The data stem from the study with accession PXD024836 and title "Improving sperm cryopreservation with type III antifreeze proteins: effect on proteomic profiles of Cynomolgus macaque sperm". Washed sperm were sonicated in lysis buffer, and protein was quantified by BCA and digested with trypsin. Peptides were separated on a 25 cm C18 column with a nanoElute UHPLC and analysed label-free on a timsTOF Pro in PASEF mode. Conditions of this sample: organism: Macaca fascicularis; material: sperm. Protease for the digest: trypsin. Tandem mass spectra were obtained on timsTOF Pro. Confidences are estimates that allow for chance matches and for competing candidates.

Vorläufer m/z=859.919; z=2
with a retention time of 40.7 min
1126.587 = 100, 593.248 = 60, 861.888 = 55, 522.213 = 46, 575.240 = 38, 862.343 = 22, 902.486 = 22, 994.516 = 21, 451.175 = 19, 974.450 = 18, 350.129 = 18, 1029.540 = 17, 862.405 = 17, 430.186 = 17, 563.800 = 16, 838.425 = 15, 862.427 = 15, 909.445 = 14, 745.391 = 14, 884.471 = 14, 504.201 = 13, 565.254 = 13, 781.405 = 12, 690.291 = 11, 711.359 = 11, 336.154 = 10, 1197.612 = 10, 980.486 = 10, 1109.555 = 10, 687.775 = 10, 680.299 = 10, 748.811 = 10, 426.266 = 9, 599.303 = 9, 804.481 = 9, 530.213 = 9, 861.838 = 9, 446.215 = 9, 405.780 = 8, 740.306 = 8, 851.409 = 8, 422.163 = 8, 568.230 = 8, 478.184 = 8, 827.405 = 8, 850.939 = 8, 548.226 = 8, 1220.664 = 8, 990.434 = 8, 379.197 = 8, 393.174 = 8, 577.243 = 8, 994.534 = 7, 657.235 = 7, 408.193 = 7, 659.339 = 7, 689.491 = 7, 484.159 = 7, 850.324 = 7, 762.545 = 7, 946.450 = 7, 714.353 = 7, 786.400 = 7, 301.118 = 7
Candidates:
1. TAYDAAPQGVNNWLAK (prob. 90%)
Formula: C77H115N21O24
Bond coverage: 6 of 15
Precursor neutral mass: 1717.823 Da
Specificity: one end was not made by the enzyme
Order not shown by the fragments: T1-Y3, Q8-V10, N11-K16
Matched peaks:
336.154  b3
350.129  internal AYD
451.175  b4
504.201  b5-H2O
522.213  b5
563.800  y10++
565.254  a6
575.240  b6-H2O
593.248  b6
690.291  b7
745.391  y6
851.409  p-NH3++
884.471  y8-NH3
946.450  a10
974.450  b10
1029.540  y9
1109.555  y10-NH3
1126.587  y10
1197.612  y11